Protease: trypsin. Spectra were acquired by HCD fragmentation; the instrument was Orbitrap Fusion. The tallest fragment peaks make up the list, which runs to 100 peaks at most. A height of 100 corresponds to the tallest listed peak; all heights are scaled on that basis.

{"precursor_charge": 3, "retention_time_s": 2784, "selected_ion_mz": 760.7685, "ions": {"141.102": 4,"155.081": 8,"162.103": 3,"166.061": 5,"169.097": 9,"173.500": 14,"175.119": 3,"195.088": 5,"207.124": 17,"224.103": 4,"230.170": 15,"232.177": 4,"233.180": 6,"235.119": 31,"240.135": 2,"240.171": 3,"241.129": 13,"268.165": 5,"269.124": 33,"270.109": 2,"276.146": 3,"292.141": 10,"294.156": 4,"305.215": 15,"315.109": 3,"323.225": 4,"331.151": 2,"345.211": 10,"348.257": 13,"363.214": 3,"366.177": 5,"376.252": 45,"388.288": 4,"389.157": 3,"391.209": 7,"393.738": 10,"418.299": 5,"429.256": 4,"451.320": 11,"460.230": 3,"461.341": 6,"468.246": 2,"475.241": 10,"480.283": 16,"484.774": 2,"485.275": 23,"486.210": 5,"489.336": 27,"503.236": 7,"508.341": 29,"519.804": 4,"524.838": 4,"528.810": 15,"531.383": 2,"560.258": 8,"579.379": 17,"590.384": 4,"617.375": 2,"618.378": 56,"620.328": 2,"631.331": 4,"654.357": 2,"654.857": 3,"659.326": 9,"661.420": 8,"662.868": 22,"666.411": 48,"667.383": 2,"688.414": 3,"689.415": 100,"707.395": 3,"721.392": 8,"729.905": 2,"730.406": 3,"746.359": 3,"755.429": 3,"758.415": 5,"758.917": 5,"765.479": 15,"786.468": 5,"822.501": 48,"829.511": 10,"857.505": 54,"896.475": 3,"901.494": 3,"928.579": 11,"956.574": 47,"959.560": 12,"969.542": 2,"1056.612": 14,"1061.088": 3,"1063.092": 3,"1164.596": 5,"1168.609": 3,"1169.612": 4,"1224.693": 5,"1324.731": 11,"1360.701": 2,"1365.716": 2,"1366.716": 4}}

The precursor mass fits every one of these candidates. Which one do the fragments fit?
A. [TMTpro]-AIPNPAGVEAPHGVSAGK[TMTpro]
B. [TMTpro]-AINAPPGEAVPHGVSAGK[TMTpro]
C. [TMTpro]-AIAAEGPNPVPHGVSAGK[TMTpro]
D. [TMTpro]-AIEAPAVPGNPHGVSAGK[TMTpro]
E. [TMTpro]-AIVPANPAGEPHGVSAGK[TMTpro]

D, namely [TMTpro]-AIEAPAVPGNPHGVSAGK[TMTpro].

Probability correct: 99%
Fragment matches:
- y1, 451.320
- y2, 508.341
- y3, 579.379
- y4, 666.411
- y5, 765.479
- y6, 822.501
- y7, 959.560
- y7^2+, 480.283
- y8, 1056.612
- y8^2+, 528.810
- y11, 1324.731
- y11^2+, 662.868
- b1, 376.252
- b2, 489.336
- b3, 618.378
- b4, 689.415
- b5, 786.468
- b6, 857.505
- b7, 956.574
- b10, 1224.693
- b12^2+, 729.905
- b13^2+, 758.415
- y8-H2O^2+, 519.804
- y11-NH3^2+, 654.357
- b12-NH3^2+, 721.392
- a1, 348.257
- a2, 461.341
- a3, 590.384
- a4, 661.420
- a6, 829.511
- a7, 928.579
- internal AP-CO, 141.102
- internal PG, 155.081
- internal AP, 169.097
- internal HG, 195.088
- internal PH-CO, 207.124
- internal PH, 235.119
- internal APA, 240.135
- internal PAV, 268.165
- internal PGN, 269.124
- internal PHG, 292.141
- internal HGV, 294.156
- internal PGNP, 366.177
- internal PHGV, 391.209
- internal PGNPH, 503.236
- internal PGNPHG, 560.258
- cleaved tag, 305.215
- y11-NH3^2+ M+1, 654.857
- b12^2+ M+1, 730.406
- b13^2+ M+1, 758.917